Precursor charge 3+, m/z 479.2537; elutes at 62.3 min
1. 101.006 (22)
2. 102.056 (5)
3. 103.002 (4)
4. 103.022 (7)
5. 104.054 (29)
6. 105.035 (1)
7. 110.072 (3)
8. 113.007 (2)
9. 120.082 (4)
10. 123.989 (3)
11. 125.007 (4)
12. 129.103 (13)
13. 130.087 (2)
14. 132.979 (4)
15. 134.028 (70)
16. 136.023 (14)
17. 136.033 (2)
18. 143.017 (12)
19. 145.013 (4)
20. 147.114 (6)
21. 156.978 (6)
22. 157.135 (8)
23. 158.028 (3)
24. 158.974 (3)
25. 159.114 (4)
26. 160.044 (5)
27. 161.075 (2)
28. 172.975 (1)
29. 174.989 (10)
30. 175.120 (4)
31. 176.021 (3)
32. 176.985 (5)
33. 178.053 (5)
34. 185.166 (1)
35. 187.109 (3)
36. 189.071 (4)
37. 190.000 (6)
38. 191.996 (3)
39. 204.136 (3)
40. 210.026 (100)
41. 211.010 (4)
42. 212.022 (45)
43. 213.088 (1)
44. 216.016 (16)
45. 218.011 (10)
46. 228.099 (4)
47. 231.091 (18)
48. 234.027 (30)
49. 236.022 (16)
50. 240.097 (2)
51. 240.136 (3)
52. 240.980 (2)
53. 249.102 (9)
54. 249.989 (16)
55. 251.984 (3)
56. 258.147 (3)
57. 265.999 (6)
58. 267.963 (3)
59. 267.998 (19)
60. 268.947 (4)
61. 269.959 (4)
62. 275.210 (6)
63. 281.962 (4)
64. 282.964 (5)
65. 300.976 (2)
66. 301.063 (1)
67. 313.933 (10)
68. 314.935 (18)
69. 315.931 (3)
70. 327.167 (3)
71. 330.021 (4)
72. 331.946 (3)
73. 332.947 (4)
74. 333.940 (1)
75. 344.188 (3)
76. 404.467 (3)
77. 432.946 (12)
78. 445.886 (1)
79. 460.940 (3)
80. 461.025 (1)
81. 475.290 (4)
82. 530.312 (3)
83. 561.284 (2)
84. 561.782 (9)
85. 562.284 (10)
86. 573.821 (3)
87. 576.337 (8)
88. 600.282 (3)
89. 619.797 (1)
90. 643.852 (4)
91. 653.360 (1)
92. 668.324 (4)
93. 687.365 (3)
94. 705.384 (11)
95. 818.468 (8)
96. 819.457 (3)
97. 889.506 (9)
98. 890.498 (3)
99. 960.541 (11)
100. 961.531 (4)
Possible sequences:
1. MGTSVAALETAEKK: strong, 90%
Monoisotopic mass: 1434.7388 Da
Error: +0.3 ppm
Share of listed intensity explained: 17%
Cleavages seen: 11 of 13
Observed mass: 1434.739 Da
Stretches of unproven order: M1-G2, A11-E12
Peak labels: 104.054 (imm(M)) | 129.103 (y1-H2O) | 960.541 (y9) | 705.384 (y6) | 889.506 (y8) | 576.337 (y5) | 818.468 (y7) | 147.114 (y1) | 275.210 (y2) | 102.056 (imm(E)) | 189.071 (b2) | 643.852 (y13-H2O 2+) | 475.290 (y4) | 600.282 (b7-H2O) | 687.365 (y6-H2O) | 344.188 (y6-H2O 2+) | 530.312 (y10 2+) | 573.821 (y11 2+) | 161.075 (a2) | 130.087 (y1-NH3)

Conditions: The enzyme used for digestion was trypsin. Spectra were acquired on Q Exactive.